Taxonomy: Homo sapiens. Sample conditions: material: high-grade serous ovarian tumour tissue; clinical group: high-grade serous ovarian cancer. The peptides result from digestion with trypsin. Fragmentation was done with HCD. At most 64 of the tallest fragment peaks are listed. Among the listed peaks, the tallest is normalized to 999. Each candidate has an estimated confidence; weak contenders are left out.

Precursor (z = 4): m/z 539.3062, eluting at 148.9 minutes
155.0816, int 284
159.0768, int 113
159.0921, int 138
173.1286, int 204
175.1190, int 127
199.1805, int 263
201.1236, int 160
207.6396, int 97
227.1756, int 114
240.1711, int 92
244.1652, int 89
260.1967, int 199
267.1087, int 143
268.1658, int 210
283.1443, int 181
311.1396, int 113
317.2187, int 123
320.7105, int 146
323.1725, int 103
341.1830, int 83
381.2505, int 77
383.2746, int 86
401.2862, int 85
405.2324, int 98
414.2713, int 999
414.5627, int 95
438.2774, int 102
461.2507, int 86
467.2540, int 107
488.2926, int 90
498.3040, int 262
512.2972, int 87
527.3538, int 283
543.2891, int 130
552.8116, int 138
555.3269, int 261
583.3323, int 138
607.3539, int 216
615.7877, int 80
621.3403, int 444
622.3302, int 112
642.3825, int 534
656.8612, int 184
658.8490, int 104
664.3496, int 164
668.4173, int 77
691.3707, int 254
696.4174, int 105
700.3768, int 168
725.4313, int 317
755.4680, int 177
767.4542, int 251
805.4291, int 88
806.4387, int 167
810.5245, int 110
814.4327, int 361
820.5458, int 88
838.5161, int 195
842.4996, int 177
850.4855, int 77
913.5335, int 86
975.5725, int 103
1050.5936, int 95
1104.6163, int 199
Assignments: 260.20 y2, 317.22 y3, 414.27 y4, 207.64 y4^2+, 527.35 y5, 642.38 y6, 755.47 y7, 842.50 y8, 913.53 y9, 1050.59 y10, 658.85 y12^2+, 227.18 b2, 383.27 b3, 498.30 b4, 555.33 b5, 725.43 b7, 838.52 b8, 975.57 b9, 488.29 b9^2+, 1104.62 b10, 552.81 b10^2+, 621.34 b11^2+, 414.56 b11^3+, 656.86 b12^2+, 700.38 b13^2+, 467.25 b13^3+, 814.43 b15^2+, 543.29 b15^3+, 691.37 b13-18^2+, 805.43 b15-18^2+, 199.18 a2, 810.52 a8, 155.08 internal PG, 159.08 internal AS, 173.13 internal SI-28, 201.12 internal SI, 267.11 internal HE, 268.17 internal LPG, 381.25 internal LPGI
Candidate peptides: {"IIRN[+0.9840]GIGIHEHASIDLPGIK": "almost certain, 99%"}
Mods: deamidation on N4 | Chemical formula: C96H160N28O28 | Monoisotopic mass: 2153.1957 Da | Organism: Homo sapiens